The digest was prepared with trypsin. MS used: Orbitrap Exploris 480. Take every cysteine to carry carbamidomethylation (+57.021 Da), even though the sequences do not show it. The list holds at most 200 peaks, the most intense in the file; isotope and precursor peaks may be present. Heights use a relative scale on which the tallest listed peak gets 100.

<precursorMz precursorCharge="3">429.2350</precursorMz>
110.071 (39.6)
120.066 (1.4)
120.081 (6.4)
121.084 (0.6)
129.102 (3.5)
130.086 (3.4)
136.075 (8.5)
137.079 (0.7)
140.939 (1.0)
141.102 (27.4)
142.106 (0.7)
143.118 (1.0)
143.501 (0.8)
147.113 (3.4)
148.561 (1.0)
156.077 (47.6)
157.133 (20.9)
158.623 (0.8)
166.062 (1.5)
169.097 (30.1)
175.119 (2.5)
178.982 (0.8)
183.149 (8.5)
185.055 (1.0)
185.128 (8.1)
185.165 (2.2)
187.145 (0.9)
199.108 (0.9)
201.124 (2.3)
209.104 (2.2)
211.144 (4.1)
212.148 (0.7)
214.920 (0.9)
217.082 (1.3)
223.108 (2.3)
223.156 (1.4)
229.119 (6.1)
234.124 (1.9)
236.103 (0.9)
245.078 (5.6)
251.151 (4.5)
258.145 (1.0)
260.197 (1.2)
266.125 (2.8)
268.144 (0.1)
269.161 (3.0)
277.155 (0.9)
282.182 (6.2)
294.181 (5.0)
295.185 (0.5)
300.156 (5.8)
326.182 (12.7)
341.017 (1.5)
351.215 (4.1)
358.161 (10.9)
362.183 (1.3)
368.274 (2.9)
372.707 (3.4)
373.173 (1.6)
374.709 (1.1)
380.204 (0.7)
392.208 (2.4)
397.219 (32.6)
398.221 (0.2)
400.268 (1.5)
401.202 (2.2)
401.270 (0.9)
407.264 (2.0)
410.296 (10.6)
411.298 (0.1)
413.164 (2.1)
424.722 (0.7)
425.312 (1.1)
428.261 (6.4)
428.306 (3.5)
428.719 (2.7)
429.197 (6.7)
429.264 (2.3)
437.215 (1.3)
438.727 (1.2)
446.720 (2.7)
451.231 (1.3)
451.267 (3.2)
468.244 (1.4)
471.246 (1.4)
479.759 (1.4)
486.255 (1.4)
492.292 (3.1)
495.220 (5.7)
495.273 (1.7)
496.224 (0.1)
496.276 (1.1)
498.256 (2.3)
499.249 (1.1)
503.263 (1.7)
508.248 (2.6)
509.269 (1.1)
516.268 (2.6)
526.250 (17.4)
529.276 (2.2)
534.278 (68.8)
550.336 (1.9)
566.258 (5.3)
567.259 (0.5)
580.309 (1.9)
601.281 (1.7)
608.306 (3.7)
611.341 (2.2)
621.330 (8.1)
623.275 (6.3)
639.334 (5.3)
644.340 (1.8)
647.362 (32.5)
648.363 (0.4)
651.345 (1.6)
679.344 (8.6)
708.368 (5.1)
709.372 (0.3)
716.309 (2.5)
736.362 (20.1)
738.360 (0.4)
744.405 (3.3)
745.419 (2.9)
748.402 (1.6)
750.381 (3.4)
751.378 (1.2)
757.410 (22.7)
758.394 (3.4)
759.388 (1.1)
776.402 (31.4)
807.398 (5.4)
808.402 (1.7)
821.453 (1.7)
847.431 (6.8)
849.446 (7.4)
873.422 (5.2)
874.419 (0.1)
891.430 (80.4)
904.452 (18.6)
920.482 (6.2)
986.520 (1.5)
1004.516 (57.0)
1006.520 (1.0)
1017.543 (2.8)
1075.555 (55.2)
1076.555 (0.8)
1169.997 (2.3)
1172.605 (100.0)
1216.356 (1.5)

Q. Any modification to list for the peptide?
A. None.

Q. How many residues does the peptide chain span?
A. Length: 12 residues.

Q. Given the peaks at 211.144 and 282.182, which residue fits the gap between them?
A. For a gap of 71.038, the match is alanine (A), with residue mass 71.037.

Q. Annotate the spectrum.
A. {"156.08": "y1 +H", "269.16": "y2 +L", "326.18": "y3 +G", "397.22": "y4 +A", "534.28": "y5 +H", "647.36": "y6 +I", "776.40": "y7 +E", "891.43": "y8 +D", "1004.52": "y9 +L", "1075.56": "y10 +A", "1172.61": "y11 +P", "211.14": "b2 +LP", "282.18": "b3 +A", "639.33": "b6 +LDE", "1017.54": "b10", "509.27": "b10++", "251.15": "y2-H2O", "758.39": "y7-H2O", "873.42": "y8-H2O", "437.22": "y8-H2O++", "529.28": "y10-H2O++", "621.33": "b6-H2O", "183.15": "a2", "611.34": "a6", "141.10": "internal-PA-CO", "157.13": "internal-AL-CO", "169.10": "internal-PA", "185.13": "internal-AL", "201.12": "internal-LD-CO", "209.10": "internal-HA", "217.08": "internal-DE-CO", "229.12": "internal-LD", "245.08": "internal-DE", "266.13": "internal-HAG", "300.16": "internal-ALD", "358.16": "internal-LDE", "429.20": "internal-ALDE", "451.23": "internal-EIHA", "471.25": "internal-LDEI", "495.22": "internal-DEIH", "526.25": "internal-PALDE", "110.07": "imm(H)", "142.11": "internal-PA-CO M+1", "212.15": "b2 M+1", "398.22": "y4 M+1", "496.22": "internal-DEIH M+1", "648.36": "y6 M+1", "874.42": "y8-H2O M+1", "1076.56": "y10 M+1"}

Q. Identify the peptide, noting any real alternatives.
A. LPALDEIHAGLH [0.99]

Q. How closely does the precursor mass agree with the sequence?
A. Calc. m/z 429.2348, error +0.4 ppm.